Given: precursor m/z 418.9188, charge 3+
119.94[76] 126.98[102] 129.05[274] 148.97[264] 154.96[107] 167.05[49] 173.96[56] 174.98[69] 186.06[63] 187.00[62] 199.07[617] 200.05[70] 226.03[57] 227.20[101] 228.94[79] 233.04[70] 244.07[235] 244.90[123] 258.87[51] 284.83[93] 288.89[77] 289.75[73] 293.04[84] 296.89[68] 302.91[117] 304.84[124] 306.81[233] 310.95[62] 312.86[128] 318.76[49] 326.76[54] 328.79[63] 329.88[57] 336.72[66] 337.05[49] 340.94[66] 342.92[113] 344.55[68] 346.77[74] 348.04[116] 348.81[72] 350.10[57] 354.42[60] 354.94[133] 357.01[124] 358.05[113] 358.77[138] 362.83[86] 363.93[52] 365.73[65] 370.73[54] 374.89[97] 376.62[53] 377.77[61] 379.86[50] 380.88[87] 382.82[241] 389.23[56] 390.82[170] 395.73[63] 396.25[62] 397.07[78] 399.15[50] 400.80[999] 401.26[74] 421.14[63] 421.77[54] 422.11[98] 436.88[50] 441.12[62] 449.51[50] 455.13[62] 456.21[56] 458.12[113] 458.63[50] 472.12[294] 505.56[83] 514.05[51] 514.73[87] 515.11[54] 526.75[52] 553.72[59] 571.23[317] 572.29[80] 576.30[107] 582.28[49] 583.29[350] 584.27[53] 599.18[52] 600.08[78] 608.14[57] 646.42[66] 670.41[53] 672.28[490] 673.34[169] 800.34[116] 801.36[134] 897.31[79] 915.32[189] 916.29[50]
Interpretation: LLIDKTVNGGPK
Confidence: 99%
PTMs: none
Monoisotopic mass: 1253.7343 Da
Share of listed intensity explained: 41%
Backbone bonds with an ion: 7 of 11
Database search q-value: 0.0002
Organism: Cupriavidus necator
Matched peaks:
400.80: y8++
199.07: a2+
672.28: y7+
583.29: b5+
571.23: y6+ or y11++
472.12: y5+
129.05: y1-H2O+
244.07: y2+
915.32: y9+
673.34: y7+ iso1
800.34: y8+
458.12: y9++
342.92: b6++
227.20: b2+
514.73: y10++
226.03: y2-H2O+
584.27: b5+ iso1
916.29: y9+ iso1

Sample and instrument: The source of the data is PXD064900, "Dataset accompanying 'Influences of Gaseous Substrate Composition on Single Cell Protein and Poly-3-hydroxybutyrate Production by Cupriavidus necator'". The sample originates from Cupriavidus necator H16. Recorded for this sample: strain: H16 (ATCC 17699); material: cell pellet; medium: defined minimal medium DSM 55 modified. Proteins were digested with trypsin. Source instrument: Orbitrap Fusion Lumos. Fragment tolerance: 0.5 m/z.